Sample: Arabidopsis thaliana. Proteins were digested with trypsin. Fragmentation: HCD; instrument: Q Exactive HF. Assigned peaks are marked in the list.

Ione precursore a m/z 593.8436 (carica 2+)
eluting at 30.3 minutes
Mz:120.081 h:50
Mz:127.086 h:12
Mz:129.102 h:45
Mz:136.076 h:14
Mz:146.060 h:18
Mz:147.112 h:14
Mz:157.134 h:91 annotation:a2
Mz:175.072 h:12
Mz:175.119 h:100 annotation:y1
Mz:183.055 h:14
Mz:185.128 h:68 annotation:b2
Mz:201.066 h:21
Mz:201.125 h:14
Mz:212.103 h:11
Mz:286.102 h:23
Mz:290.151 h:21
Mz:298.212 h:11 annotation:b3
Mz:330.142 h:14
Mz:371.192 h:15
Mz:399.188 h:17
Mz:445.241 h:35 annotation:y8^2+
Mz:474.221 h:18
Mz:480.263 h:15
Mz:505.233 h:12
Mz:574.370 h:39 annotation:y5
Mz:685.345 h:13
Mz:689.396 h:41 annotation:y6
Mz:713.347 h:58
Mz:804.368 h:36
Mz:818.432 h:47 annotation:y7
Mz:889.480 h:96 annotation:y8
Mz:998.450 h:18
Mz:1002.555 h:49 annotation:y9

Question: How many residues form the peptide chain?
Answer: A total of 11 residues.

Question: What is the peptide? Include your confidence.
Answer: ALLAEDSALKR 99%

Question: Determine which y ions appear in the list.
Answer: y1, y5, y6, y7, y8 and y9.